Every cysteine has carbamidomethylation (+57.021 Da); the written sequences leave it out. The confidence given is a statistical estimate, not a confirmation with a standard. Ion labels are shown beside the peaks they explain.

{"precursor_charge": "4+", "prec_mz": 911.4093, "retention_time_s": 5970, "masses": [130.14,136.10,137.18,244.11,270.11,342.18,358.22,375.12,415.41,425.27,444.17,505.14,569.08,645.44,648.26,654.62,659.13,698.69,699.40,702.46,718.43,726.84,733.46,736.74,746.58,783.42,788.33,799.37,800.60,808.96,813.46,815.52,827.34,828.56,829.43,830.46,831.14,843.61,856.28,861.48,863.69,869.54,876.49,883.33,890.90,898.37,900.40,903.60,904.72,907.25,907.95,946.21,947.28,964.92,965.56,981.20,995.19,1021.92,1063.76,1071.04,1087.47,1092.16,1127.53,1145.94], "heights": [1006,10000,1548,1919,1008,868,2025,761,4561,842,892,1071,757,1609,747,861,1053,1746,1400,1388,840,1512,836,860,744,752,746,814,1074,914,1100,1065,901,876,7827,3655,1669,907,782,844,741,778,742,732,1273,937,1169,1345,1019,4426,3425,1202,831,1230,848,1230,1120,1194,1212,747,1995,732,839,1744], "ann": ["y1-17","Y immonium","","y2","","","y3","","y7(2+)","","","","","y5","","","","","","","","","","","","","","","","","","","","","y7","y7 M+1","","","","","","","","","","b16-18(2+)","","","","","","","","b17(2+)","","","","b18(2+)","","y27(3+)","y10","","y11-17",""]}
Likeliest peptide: TGGGCTWGWFSYDPKLDLMYYGSGNPSTWNPK
Conf.: strong, 90%
Could also be: -
Molecular formula: C167H228N40O49S2 | Error: +1.7 ppm | Share of listed intensity explained: 41% | Bond coverage: 8 of 31 | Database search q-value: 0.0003 | Residues the ladder does not order: T1-C5, T6-D17, M19-G22, S23-N25, P26-S27, T28-W29, P31-K32

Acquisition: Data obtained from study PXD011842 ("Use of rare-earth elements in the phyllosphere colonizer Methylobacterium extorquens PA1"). organism=Methylorubrum extorquens PA1. Experimental condition: strain: PA1; material: bacterial cells; setting: in planta (Arabidopsis thaliana phyllosphere). The protease here was trypsin. Instrument: Orbitrap Fusion, HCD. MS2 resolution: low (0.5 m/z tolerance).